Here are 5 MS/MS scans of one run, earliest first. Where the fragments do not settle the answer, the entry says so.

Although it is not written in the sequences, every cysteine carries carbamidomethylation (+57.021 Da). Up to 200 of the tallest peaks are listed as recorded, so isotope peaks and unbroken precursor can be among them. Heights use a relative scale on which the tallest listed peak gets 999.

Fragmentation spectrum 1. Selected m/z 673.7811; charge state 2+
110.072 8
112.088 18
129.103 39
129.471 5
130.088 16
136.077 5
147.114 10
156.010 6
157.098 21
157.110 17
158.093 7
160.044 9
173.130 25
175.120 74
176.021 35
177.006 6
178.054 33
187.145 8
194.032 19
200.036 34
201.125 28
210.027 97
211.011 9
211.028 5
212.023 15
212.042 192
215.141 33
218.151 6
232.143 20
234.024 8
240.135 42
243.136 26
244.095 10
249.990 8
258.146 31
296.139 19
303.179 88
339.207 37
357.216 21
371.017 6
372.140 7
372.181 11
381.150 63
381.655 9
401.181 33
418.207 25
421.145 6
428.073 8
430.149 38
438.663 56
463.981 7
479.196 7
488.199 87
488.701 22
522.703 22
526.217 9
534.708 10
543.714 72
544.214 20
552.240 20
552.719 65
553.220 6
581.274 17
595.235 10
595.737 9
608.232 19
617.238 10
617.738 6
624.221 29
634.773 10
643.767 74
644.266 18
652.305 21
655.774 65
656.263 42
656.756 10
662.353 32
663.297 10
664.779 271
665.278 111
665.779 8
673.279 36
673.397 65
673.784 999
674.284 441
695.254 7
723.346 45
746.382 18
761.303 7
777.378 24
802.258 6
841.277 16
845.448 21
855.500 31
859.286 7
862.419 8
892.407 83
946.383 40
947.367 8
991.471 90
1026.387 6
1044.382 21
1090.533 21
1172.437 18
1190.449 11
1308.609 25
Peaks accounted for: 112.09 is Imm-R-NH3, 136.08 is Imm-Y, 157.11 is y1-H2O, 158.09 is y1-NH3, 175.12 is y1, 215.14 is a2, 232.14 is y2, 243.14 is b2, 244.10 is int(DAG), 303.18 is y3, 372.18 is b3, 401.18 is y4-NH3, 418.21 is y4, 430.15 is y8-NH3(2+), 438.66 is y8(2+), 479.20 is y9-H2O(2+), 488.20 is y9(2+), 488.70 is y9(2+) M+1, 543.71 is y10-H2O(2+), 544.21 is y10-H2O(2+) M+1, 552.72 is y10(2+), 553.22 is y10(2+) M+1, 581.27 is y5, 608.23 is y11-H2O(2+), 617.24 is y11(2+), 617.74 is y11(2+) M+1, 624.22 is b5, 652.31 is y6, 664.78 is precursor-H2O(2+), 665.28 is precursor-H2O(2+) M+1, 665.78 is precursor-H2O(2+) M+2, 673.78 is precursor(2+), 674.28 is precursor(2+) M+1, 695.25 is b6, 723.35 is y7, 859.29 is y8-NH3, 1026.39 is b9-H2O, 1044.38 is b9, 1172.44 is b11
Assignment: LEEVDAAYDAGR with a calcium ion in place of two protons (+37.947 Da) (unlocalised)
Confidence: 90%

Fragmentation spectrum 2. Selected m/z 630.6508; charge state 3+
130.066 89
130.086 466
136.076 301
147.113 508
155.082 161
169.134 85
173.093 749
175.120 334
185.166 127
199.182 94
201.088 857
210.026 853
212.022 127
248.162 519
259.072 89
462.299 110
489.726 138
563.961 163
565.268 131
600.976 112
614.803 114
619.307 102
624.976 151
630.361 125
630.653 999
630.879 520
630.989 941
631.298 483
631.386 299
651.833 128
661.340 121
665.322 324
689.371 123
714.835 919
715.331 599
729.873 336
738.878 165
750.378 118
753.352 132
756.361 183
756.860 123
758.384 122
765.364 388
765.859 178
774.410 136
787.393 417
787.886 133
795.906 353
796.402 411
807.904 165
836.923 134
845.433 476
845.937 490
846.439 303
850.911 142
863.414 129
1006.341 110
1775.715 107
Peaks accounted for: 130.09 is y1-NH3, 147.11 is y1, 155.08 is int(PG), 173.09 is a2, 201.09 is b2, 248.16 is y2, 462.30 is y4, 563.96 is y16(3+), 624.98 is precursor-NH3(3+), 630.65 is precursor(3+), 630.99 is precursor(3+) M+1, 651.83 is y12-H2O(2+), 729.87 is y14-H2O(2+), 738.88 is y14(2+), 787.39 is y15-NH3(2+), 795.91 is y15(2+), 796.40 is y15(2+) M+1, 836.92 is y16-NH3(2+), 845.43 is y16(2+), 845.94 is y16(2+) M+1, 846.44 is y16(2+) M+2
Assignment: AEVNGVPGMLPPLDTITK with a calcium ion in place of two protons (+37.947 Da) (unlocalised)
Confidence: 40%

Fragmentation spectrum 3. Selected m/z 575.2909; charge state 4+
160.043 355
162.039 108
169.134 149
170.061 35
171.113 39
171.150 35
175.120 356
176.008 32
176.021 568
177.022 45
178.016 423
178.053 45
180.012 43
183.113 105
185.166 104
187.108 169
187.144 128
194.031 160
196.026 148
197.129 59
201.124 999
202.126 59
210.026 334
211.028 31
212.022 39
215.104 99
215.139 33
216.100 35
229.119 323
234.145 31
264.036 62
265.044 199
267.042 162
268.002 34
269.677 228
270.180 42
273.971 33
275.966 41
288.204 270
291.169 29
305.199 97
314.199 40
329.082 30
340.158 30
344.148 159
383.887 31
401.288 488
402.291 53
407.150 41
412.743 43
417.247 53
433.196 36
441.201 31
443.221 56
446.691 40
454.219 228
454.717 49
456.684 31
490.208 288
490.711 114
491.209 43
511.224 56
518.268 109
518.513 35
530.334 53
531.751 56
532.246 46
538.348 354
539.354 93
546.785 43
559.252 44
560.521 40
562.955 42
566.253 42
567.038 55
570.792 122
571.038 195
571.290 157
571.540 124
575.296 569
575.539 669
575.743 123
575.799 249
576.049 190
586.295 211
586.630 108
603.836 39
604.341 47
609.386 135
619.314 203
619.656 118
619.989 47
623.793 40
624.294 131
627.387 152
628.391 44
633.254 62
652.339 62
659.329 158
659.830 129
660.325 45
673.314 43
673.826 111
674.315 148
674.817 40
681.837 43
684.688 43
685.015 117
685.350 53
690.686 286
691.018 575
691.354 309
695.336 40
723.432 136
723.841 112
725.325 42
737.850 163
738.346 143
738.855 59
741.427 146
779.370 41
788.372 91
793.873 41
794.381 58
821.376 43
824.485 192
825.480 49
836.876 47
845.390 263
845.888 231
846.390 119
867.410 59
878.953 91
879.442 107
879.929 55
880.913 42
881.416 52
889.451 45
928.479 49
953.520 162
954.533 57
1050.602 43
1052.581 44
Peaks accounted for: 175.12 is y1, 201.12 is a2, 202.13 is a2 M+1, 229.12 is b2, 269.68 is y4(2+), 270.18 is int(VVA), 288.20 is y2, 305.20 is y5(2+), 344.15 is b3, 383.89 is y10(3+), 401.29 is y3, 402.29 is y3 M+1, 412.74 is y7(2+), 443.22 is b4, 518.27 is y19(4+), 538.35 is y4, 539.35 is y4 M+1, 570.79 is precursor-H2O(4+), 571.04 is precursor-NH3(4+), 571.29 is precursor-NH3(4+) M+1, 571.54 is precursor-NH3(4+) M+2, 575.30 is precursor(4+), 586.30 is y16(3+), 586.63 is y16(3+) M+1, 603.84 is y11(2+), 604.34 is y11(2+) M+1, 609.39 is y5, 619.31 is y17(3+), 652.34 is y18(3+), 690.69 is y19(3+), 691.02 is y19(3+) M+1, 691.35 is y19(3+) M+2, 723.43 is y6, 793.87 is y14(2+), 794.38 is y14(2+) M+1, 824.49 is y7, 878.95 is y16(2+), 928.48 is y17(2+), 953.52 is y8, 1052.58 is y9
Assignment: DIDVVAVNDLGPVETNAHLLR with a calcium ion in place of two protons (+37.947 Da) (unlocalised)
Confidence: 90%

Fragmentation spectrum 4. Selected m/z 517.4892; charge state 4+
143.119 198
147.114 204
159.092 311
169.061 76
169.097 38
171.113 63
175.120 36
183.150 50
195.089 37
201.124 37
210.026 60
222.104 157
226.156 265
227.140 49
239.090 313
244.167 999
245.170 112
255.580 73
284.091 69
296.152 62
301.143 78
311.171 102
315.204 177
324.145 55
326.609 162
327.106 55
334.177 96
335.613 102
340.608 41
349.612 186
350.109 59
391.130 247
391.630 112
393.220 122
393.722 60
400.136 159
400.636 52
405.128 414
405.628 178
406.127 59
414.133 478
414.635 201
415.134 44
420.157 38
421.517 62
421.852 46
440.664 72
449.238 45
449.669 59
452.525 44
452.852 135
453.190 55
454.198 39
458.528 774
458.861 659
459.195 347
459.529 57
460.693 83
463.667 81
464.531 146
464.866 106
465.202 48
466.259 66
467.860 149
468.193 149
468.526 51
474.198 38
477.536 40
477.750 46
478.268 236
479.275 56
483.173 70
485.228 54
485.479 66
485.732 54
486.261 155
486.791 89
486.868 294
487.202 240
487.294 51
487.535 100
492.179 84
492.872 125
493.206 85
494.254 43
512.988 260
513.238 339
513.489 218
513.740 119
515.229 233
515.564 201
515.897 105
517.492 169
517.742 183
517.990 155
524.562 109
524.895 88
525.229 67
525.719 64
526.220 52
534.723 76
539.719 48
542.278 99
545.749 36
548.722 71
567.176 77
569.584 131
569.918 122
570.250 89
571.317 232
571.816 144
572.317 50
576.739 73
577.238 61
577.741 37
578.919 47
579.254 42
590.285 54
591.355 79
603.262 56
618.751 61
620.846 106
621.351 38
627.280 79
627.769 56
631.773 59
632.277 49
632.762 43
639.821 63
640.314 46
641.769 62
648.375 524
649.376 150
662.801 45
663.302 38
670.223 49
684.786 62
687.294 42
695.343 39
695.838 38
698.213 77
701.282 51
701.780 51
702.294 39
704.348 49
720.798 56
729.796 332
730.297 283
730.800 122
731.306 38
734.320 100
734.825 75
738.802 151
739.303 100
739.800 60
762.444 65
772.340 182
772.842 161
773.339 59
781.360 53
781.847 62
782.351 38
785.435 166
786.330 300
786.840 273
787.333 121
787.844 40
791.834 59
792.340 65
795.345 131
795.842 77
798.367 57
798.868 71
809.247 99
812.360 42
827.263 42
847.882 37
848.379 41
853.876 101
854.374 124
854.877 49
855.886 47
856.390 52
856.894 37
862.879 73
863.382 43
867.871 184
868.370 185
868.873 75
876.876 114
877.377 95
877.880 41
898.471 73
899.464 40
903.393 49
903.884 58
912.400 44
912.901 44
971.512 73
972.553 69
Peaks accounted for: 147.11 is y1, 159.09 is Imm-W, 226.16 is y2-H2O, 227.14 is y2-NH3, 244.17 is y2, 245.17 is y2 M+1, 315.20 is y3, 334.18 is int(GLY), 393.22 is y7(2+), 393.72 is y7(2+) M+1, 477.75 is y8-NH3(2+), 478.27 is y4, 479.28 is y4 M+1, 486.26 is y8(2+), 494.25 is int(GIWH), 512.99 is precursor-H2O(4+), 513.24 is precursor-NH3(4+), 513.49 is precursor-NH3(4+) M+1, 513.74 is precursor-NH3(4+) M+2, 517.49 is precursor(4+), 517.74 is precursor(4+) M+1, 517.99 is precursor(4+) M+2, 567.18 is b6, 571.32 is y10(2+), 571.82 is y10(2+) M+1, 572.32 is y10(2+) M+2, 591.36 is y5, 620.85 is y11(2+), 621.35 is y11(2+) M+1, 648.38 is y6, 649.38 is y6 M+1, 670.22 is a7, 698.21 is b7, 701.28 is b13-H2O(2+), 701.78 is b13-H2O(2+) M+1, 729.80 is b14-H2O(2+), 730.30 is b14-H2O(2+) M+1, 730.80 is b14-H2O(2+) M+2, 731.31 is b14-H2O(2+) M+3, 738.80 is b14(2+), 739.30 is b14(2+) M+1, 739.80 is b14(2+) M+2, 785.44 is y7, 795.35 is b15(2+), 795.84 is b15(2+) M+1, 809.25 is b8-H2O, 827.26 is b8, 867.87 is b16-H2O(2+), 868.37 is b16-H2O(2+) M+1, 868.87 is b16-H2O(2+) M+2, 876.88 is b16(2+), 877.38 is b16(2+) M+1, 877.88 is b16(2+) M+2, 903.39 is b17-H2O(2+), 912.40 is b17(2+), 912.90 is b17(2+) M+1, 971.51 is y8
Assignment: EGGLDGMEVGIWHGLYAPK plus a calcium ion in place of two protons (+37.947 Da), site not determined
Confidence: 90%

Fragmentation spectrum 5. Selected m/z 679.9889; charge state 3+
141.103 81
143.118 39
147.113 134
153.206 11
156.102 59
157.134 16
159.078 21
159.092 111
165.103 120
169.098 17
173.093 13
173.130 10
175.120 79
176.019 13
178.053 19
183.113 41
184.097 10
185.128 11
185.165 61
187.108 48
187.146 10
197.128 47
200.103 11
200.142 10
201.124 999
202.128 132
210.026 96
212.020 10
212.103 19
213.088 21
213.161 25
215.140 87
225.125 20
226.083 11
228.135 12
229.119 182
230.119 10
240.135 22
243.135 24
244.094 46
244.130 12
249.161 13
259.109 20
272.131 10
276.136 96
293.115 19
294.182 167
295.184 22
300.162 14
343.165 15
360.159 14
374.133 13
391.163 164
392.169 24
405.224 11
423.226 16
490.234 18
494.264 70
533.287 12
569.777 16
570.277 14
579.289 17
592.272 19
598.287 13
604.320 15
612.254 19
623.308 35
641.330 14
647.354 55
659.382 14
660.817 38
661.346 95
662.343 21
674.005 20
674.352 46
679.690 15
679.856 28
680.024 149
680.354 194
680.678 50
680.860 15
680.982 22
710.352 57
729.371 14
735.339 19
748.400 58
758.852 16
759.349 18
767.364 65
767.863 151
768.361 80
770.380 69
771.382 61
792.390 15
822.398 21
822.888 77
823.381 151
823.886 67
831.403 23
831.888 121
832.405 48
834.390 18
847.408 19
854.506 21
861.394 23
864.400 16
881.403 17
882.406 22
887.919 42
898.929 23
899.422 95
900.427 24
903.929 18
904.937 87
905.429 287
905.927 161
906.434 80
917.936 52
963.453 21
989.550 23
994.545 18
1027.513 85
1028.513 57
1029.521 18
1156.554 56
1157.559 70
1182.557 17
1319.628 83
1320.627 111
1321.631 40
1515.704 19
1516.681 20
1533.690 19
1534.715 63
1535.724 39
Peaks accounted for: 147.11 is y1, 201.12 is a2, 202.13 is a2 M+1, 229.12 is b2, 244.09 is int(QD), 276.14 is int(FQ), 293.12 is int(YE), 294.18 is y2, 295.18 is y2 M+1, 343.17 is int(QDV), 391.16 is int(FQD), 392.17 is int(FQD) M+1, 423.23 is y3, 490.23 is int(FQDV), 494.26 is y4, 569.78 is b9(2+), 570.28 is b9(2+) M+1, 623.31 is y5, 758.85 is y12-NH3(2+), 759.35 is y12-NH3(2+) M+1, 767.36 is y12(2+), 767.86 is y12(2+) M+1, 768.36 is y12(2+) M+2, 770.38 is y6, 771.38 is y6 M+1, 822.40 is y13-H2O(2+), 822.89 is y13-NH3(2+), 831.40 is y13(2+), 881.40 is b7, 882.41 is y7-NH3, 899.42 is y7, 900.43 is y7 M+1, 904.94 is y14(2+), 1027.51 is y8, 1028.51 is y8 M+1, 1029.52 is y8 M+2, 1156.55 is y9, 1157.56 is y9 M+1, 1319.63 is y10, 1320.63 is y10 M+1, 1321.63 is y10 M+2, 1515.70 is y12-H2O, 1516.68 is y12-NH3
Assignment: DIFQDVYEKEFEAEFK isolated at M+1
Confidence: 98%
Chemical formula: C95H133N19O31
Intensity explained: 49%
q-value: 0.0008

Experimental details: The protease here was trypsin. MS used: Q Exactive.